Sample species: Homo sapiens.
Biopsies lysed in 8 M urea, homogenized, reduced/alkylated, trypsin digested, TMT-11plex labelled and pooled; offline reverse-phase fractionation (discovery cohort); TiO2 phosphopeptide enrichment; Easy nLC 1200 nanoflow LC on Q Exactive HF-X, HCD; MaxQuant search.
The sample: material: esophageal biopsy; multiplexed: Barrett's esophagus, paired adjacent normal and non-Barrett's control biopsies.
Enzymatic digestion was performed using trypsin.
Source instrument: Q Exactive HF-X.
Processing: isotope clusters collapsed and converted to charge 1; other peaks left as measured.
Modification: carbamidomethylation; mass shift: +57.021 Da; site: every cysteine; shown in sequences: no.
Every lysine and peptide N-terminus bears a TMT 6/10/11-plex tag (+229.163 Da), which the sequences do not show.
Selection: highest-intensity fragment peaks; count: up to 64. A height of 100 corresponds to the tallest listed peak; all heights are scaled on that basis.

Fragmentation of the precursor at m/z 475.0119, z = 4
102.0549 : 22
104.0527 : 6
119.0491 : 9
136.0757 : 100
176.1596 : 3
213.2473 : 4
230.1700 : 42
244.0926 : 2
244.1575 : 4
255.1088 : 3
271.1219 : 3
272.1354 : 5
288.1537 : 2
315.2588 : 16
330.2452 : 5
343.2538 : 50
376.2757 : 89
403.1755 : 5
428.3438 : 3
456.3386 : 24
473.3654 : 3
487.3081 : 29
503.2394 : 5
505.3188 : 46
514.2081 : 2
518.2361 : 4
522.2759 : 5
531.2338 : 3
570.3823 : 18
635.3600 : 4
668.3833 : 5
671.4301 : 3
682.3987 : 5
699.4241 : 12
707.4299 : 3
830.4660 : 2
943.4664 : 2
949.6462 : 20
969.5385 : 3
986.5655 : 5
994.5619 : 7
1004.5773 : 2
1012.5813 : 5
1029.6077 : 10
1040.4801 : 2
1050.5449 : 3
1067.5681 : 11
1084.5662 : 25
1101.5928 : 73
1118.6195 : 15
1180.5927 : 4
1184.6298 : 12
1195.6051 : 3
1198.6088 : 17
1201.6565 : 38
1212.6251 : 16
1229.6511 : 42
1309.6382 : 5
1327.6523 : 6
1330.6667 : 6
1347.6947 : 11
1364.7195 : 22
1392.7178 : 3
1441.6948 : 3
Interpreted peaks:
376.2757 → y1 +K
505.3188 → y2 +E
668.3833 → y3 +Y
1067.5681 → y6 +RDQ
1198.6088 → y7 +M
1327.6523 → y8 +E
1441.6948 → y9 +N
343.2538 → b1 +I
456.3386 → b2 +L
570.3823 → b3 +N
699.4241 → b4 +E
830.4660 → b5 +M
986.5655 → b6 +R
1101.5928 → b7 +D
1229.6511 → b8 +Q
1392.7178 → b9 +Y
487.3081 → y2-H2O
244.1575 → y2-H2O^2
1050.5449 → y6-NH3
1180.5927 → y7-H2O
1309.6382 → y8-H2O
682.3987 → b4-NH3
969.5385 → b6-NH3
1084.5662 → b7-NH3
1212.6251 → b8-NH3
315.2588 → a1
428.3438 → a2
671.4301 → a4
1201.6565 → a8
1364.7195 → a9
244.0926 → internal-NE
272.1354 → internal-RD
403.1755 → internal-MRD
531.2338 → internal-NEMR
102.0549 → immonium E
104.0527 → immonium M
136.0757 → immonium Y
230.1700 → tag ion
Potential peptides:
* ILNEMRDQYEK, probability 0.99
Order taken from the database: none